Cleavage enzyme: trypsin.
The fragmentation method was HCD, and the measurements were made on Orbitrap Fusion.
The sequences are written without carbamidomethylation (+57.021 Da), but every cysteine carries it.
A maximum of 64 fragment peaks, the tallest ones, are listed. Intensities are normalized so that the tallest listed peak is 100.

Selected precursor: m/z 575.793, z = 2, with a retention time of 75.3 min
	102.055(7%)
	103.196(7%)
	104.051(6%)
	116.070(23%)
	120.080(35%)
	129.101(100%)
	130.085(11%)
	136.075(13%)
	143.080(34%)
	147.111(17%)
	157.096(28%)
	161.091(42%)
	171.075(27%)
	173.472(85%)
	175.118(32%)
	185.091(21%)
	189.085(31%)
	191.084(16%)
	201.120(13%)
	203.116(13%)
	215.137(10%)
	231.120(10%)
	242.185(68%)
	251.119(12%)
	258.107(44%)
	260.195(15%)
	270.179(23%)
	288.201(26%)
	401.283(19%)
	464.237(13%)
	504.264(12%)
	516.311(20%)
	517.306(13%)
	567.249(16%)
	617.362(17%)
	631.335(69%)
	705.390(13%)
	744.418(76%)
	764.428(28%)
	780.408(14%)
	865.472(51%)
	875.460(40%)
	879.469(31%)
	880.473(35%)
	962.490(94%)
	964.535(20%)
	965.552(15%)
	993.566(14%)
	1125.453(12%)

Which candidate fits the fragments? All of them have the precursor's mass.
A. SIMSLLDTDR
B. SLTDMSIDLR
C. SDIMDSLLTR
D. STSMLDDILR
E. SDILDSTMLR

Selected: D, STSMLDDILR.

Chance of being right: 99%
Fragment ions: Imm-M (104.051), a(2) (161.091), b(2)-H2O (171.075), y(1) (175.118), b(2) (189.085), b(3)-H2O (258.107), y(2) (288.201), y(3) (401.283), y(4) (516.311), y(5) (631.335), y(6) (744.418), y(7) (875.460), y(8) (962.490)